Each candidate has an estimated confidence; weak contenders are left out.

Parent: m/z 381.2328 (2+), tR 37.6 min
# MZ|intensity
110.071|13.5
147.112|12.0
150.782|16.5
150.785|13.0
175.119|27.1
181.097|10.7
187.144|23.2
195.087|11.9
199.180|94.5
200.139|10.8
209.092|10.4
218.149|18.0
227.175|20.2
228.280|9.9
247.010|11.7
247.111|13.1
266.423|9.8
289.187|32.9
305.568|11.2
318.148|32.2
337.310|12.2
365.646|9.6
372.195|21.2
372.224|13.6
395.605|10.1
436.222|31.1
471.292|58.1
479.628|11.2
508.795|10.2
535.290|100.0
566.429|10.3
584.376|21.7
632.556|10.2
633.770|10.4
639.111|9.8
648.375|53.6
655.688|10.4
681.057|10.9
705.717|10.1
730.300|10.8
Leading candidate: LLVM[Oxidation]AAK (prob. 99%)
Formula: C34H64N8O9S
Monoisotopic mass: 760.4517 Da
Precursor error: -0.9 ppm
Bond coverage: 6 of 6
Neutral mass: 760.451 Da
Interpreted peaks: 147.112: y1, 218.149: y2, 289.187: y3, 436.222: y4, 535.290: y5, 648.375: y6, 227.175: b2, 200.139: y2-H2O, 471.292: y5-CH4SO, 584.376: y6-CH4SO, 199.180: a2, 372.224: p-H2O 2+, 247.111: int(VM[Oxidation]), 318.148: int(VM[Oxidation]A)

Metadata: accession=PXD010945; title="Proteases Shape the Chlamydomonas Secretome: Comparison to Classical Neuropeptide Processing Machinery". The sample under study is from Chlamydomonas reinhardtii. Sample conditions: material: soluble secretome of mating gametes; extract: SDS-PAGE gel slice, tryptic digest. The digest was prepared with trypsin. MS used: Orbitrap Fusion.